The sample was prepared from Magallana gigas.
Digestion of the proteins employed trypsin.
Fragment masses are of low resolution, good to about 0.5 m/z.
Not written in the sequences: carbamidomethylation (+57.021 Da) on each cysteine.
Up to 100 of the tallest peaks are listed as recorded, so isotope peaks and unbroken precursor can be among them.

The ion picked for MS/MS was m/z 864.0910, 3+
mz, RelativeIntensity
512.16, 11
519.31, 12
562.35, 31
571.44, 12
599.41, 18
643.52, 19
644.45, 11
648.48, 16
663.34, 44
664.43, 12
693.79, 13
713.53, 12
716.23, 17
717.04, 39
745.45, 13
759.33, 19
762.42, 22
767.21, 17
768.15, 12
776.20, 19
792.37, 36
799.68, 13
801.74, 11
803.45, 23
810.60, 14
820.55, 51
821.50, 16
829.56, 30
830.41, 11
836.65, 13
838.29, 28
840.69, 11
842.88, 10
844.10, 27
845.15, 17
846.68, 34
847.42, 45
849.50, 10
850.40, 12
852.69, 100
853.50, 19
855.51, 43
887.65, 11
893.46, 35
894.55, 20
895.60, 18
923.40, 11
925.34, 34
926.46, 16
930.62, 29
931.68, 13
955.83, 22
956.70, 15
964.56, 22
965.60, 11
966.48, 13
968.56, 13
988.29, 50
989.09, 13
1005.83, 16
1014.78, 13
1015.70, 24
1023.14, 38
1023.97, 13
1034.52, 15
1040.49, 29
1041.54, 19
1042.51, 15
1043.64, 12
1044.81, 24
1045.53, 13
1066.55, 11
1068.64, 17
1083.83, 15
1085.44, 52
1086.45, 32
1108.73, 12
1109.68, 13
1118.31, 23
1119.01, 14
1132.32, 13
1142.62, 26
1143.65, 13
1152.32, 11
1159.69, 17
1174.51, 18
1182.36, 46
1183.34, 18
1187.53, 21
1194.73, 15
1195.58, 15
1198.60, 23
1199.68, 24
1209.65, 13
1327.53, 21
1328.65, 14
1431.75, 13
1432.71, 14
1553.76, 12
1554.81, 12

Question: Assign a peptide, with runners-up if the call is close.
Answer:
1. QVQFIDATKQPFFFTETGQSDR [firm, 99%]

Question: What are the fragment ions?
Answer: 562.35 (y5), 663.34 (y6), 792.37 (y7), 893.46 (y8), 1040.49 (y9), 1187.53 (y10), 1431.75 (y12), 930.62 (y16 2+), 988.29 (y17 2+), 1044.81 (y18 2+), 1118.31 (y19 2+), 1182.36 (y20 2+), 1159.69 (b10), 776.20 (b13 2+), 849.50 (b14 2+), 964.56 (b16 2+), 664.43 (y6 iso1), 894.55 (y8 iso1), 1041.54 (y9 iso1), 1432.71 (y12 iso1)

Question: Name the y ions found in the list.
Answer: y5, y6, y7, y8, y9, y10, y12, y16, y17, y18, y19 and y20.